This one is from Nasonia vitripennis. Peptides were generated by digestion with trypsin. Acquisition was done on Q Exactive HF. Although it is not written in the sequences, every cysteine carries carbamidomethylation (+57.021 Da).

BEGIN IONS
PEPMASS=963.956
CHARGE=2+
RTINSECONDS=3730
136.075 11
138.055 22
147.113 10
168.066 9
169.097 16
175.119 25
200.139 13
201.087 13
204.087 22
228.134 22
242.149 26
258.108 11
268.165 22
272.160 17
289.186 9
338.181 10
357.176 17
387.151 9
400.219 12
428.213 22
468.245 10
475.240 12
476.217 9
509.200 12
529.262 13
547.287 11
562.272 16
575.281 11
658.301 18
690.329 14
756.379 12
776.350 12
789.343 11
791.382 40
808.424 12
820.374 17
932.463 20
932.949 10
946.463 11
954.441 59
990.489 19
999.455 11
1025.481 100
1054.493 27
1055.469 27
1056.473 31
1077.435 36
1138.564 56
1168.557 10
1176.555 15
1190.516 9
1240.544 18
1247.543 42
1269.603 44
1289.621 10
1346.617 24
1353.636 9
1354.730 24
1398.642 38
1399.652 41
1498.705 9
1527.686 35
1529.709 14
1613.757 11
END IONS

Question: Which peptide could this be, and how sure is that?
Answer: SALQEEMIAYTQSHYR, 99%

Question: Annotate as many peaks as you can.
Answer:
immonium Y 136.08
y1 175.12
int. LQ 242.15
int. QE 258.11
b3 272.16
y2 338.18
int. QEE 387.15
b4 400.22
y3 475.24
b5 529.26
y4 562.27
b6 658.30
y5 690.33
b7 789.34
y6 791.38
y7 954.44
y8 1025.48
y9 1138.56
y10 1269.60
y11 1398.64
y11 13C 1399.65
y12 1527.69
Probably mixed in: NLEAVETLGSTSTICSDK (2+, m/z 962.96): y1 147.11, b2 228.13, b3 357.18, b4 428.21, y4 509.20, y10 1055.47, y11 1168.56